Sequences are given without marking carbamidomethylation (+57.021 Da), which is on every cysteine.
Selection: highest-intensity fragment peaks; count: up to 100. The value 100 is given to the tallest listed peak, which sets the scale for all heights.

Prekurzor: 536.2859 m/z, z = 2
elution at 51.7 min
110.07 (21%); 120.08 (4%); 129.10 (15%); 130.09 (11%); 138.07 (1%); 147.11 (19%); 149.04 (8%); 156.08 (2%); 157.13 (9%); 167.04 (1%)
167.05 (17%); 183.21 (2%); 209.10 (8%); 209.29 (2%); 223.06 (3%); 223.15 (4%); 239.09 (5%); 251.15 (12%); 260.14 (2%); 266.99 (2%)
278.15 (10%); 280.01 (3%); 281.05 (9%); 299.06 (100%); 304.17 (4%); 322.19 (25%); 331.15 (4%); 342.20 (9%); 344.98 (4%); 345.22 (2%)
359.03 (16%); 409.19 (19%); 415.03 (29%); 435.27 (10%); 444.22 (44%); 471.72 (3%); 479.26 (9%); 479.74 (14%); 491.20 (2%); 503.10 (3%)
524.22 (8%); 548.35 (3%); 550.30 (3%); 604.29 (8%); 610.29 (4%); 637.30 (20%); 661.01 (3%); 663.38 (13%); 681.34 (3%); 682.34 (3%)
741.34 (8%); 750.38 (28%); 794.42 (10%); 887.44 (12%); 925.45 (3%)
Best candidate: LAHLLDMMK, probability 99%
Formula: C47H82N12O12S2; Protein's organism: Homo sapiens; Precursor neutral mass: 1070.557 Da; Residues the ladder does not order: none
Peak labels: {"y1": 147.11, "y2": 278.15, "y3": 409.19, "y4": 524.22, "y5": 637.30, "y6": 750.38, "y7": 887.44, "y7++": 444.22, "y8++": 479.74, "b3": 322.19, "b4": 435.27, "b5": 548.35, "b6": 663.38, "b7": 794.42, "y1-H2O": 129.10, "y1-NH3": 130.09, "y2-H2O": 260.14, "b3-H2O": 304.17, "a2": 157.13, "int(AH)": 209.10, "int(HL-CO)": 223.15, "int(HL)": 251.15, "int(LLD)": 342.20, "int(HLLD)": 479.26, "int(LDMM)": 491.20, "imm. H": 110.07}

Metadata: Sample species: Homo sapiens. Fragment ions were generated by HCD.